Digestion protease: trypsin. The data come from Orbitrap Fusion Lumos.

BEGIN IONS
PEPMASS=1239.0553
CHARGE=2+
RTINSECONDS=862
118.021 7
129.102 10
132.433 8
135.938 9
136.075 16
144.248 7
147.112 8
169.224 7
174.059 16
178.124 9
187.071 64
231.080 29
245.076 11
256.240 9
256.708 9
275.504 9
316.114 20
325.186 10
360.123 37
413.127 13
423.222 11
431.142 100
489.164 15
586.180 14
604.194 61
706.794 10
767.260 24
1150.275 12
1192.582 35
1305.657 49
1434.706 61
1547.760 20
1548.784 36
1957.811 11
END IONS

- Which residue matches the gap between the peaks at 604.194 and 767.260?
  With a residue mass of 163.063, tyrosine (Y) matches the gap of 163.066.

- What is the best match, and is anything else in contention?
  [+42.0106]-MGEEDYYLELC[+57.0215]ERPVQFEK
Confidence: 99%

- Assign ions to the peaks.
  129.102 → y1-H2O
136.075 → imm Y
147.112 → y1
174.059 → b1
187.071 → int(GE)
231.080 → b2
245.076 → int(ED)
316.114 → int(GEE)
325.186 → int(PVQ)
360.123 → b3
423.222 → y3
431.142 → int(GEED)
489.164 → b4
586.180 → b5-H2O
604.194 → b5
767.260 → b6
1192.582 → y9
1305.657 → y10
1434.706 → y11

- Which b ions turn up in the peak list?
  b1, b2, b3, b4, b5 and b6.

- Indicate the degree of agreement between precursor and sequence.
  +1.4 ppm, based on a calculated m/z of 1239.0536.

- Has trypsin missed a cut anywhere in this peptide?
  Zero.

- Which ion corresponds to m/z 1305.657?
  The ion y10 gives the peak at m/z 1305.657; it corresponds to the last 10 residues (LCERPVQFEK), charge 1+.